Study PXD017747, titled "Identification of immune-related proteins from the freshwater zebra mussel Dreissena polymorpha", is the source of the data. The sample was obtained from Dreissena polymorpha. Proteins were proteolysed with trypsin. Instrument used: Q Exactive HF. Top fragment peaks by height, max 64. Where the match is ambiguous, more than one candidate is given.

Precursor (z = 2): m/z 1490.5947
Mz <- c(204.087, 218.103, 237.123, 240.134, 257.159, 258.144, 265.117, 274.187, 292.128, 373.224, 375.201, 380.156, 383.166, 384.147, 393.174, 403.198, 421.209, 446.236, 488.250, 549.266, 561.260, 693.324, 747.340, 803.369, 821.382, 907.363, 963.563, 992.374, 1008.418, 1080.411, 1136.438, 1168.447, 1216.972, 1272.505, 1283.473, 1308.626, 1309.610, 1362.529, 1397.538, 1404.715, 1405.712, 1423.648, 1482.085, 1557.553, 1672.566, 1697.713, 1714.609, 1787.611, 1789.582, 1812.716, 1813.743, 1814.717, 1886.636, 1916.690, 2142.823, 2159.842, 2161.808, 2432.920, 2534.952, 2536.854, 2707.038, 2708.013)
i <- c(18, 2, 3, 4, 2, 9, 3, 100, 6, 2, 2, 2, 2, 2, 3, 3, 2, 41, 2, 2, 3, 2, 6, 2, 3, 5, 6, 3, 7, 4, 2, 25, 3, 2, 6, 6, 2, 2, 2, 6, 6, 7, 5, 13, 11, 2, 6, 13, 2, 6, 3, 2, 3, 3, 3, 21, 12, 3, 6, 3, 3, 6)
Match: GVTYQSGQPFKDDC[Carbamidomethyl]NDC[Carbamidomethyl]TC[Carbamidomethyl]WDGDVR
Confidence: very strong, 99%
Theoretical neutral mass: 2979.1858 Da; Backbone bonds with an ion: 17 of 24; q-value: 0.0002; Taxon: Dreissena polymorpha; Order not shown by the fragments: G1-T3, S6-G7, P9-K11, G22-D23, V24-R25
Annotation: 237.123 (int(TY-CO)), 240.134 (b3-H2O), 257.159 (y2-NH3), 258.144 (b3), 265.117 (int(TY)), 274.187 (y2), 292.128 (int(YQ)), 373.224 (int(PFK)), 393.174 (int(TYQ)), 403.198 (b4-H2O), 421.209 (b4), 446.236 (y4), 488.250 (int(PFKD)), 549.266 (b5), 561.260 (y5), 693.324 (b7), 747.340 (y6), 803.369 (b8-H2O), 821.382 (b8), 907.363 (y7), 1008.418 (y8), 1080.411 (y17^2), 1168.447 (y9), 1283.473 (y10), 1308.626 (b12), 1397.538 (y11), 1423.648 (b13), 1482.085 (p-NH3^2), 1557.553 (y12), 1672.566 (y13), 1697.713 (b15), 1787.611 (y14), 1812.716 (b16), 2142.823 (y17-NH3), 2159.842 (y17), 2534.952 (b21), 2707.038 (b23)